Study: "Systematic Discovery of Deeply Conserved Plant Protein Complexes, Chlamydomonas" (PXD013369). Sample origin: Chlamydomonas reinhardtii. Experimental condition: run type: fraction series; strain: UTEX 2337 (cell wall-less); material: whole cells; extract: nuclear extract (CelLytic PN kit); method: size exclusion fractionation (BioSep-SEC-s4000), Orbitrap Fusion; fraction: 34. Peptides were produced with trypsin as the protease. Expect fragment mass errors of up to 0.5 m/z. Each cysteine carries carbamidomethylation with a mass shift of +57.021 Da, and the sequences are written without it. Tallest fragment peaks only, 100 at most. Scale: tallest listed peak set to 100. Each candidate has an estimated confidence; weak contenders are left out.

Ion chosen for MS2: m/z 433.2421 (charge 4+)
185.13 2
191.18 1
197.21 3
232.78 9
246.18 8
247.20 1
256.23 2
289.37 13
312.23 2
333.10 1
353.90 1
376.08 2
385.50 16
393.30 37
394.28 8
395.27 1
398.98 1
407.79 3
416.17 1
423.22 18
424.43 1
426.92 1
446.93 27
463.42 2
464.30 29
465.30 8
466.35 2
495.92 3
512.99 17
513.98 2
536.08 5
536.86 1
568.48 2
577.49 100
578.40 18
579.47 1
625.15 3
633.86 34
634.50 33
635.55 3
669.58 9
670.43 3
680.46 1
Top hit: VRPITKDDVEIAFAR
Match probability: 99%
Modifications: none
Error: -7.5 ppm
Bond coverage: 6 of 14
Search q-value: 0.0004
Species: Chlamydomonas reinhardtii
Marked peaks: 197.21: y3^2+, 232.78: y4^2+, 246.18: y2, 289.37: y5^2+, 385.50: b10^3+, 393.30: y3, 394.28: y3 isotope, 423.22: b11^3+, 446.93: b12^3+, 464.30: y4, 465.30: y4 isotope, 466.35: b4, 512.99: b9^2+, 577.49: b10^2+ or y5, 633.86: b11^2+, 669.58: b12^2+